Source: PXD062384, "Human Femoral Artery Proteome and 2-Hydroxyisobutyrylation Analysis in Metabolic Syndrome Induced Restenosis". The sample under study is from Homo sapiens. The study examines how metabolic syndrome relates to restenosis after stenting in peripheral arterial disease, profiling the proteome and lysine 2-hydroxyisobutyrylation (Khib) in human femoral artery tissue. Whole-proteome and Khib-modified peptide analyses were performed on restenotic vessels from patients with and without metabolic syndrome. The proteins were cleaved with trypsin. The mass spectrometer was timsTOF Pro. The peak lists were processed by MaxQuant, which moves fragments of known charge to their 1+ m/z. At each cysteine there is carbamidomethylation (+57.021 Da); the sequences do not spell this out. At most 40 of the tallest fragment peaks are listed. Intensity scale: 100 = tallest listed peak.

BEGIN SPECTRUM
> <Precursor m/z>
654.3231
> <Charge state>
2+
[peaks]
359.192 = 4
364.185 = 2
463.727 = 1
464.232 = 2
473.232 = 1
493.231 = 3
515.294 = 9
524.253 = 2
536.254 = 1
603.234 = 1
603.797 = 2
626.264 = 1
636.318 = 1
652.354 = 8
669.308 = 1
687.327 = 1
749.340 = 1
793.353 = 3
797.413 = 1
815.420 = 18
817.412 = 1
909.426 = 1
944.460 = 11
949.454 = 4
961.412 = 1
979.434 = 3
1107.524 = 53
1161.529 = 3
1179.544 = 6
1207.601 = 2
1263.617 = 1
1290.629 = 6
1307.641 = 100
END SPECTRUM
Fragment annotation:
359.192 y3
515.294 y4
652.354 y5
815.420 y6
944.460 y7
1107.524 y8
603.797 y9(2+)
364.185 b3
493.231 b4
793.353 b6
949.454 b7
1161.529 b9
797.413 y6-18
463.727 y7-18(2+)
1307.641 prec
Best hit: TVYEYHRPDK 99%
Mods: none; Elemental formula: C59H86N16O18; Calculated monoisotopic mass: 1306.6306 Da; Precursor mass error: +0.8 ppm; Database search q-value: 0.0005; Protein's organism: Homo sapiens; Observed mass: 1306.632 Da; Termini: one end was not made by the enzyme